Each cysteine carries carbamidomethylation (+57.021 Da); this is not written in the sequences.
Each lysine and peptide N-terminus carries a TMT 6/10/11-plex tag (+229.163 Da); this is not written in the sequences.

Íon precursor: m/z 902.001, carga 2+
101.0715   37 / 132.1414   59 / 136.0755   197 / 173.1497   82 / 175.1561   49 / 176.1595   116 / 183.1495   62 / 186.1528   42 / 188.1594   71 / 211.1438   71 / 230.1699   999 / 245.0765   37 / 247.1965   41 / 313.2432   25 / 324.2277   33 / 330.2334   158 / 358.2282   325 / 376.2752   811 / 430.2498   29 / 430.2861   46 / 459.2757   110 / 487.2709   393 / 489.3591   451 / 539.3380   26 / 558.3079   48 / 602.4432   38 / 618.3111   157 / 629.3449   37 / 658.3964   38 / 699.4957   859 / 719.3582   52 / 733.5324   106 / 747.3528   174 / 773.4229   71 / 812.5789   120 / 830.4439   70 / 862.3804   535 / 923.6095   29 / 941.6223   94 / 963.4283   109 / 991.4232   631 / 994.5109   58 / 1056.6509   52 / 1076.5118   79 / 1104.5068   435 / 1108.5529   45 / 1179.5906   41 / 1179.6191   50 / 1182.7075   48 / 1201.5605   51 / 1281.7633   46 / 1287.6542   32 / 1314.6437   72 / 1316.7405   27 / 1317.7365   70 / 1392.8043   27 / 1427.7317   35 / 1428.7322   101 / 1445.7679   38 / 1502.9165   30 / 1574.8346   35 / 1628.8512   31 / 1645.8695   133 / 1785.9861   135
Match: QEMEDELPIIK (99%)
Modified residues: only the fixed ones | Molecular formula: C74[13C]8H137N15[15N]2O25S | Calculated monoisotopic mass: 1801.9901 Da | Bond coverage: 10 of 10 | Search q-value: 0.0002 | Order not fixed by the main ion series: none
Fragment ions:
mz,ion
101.0715,imm(Q)
183.1495,int LP-CO
211.1438,int LP
230.1699,tag ion
245.0765,int ED
324.2277,int LPI
330.2334,a1
358.2282,b1
376.2752,y1
459.2757,a2
487.2709,b2
489.3591,y2
602.4432,y3
618.3111,b3
699.4957,y4
719.3582,a4
747.3528,b4
812.5789,y5
862.3804,b5
923.6095,y6-H2O
941.6223,y6
963.4283,a6
991.4232,b6
1056.6509,y7
1076.5118,a7
1104.5068,b7
1201.5605,b8
1314.6437,b9
1316.7405,y9
1427.7317,b10
1445.7679,y10

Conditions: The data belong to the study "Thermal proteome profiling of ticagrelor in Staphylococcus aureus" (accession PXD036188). In terms of species, the sample is from Staphylococcus aureus. Recorded for this sample: tmt mix: ticagrelor doses and temperatures (2D thermal proteome profiling). The sample was digested using trypsin. Instrument for these spectra: Q Exactive.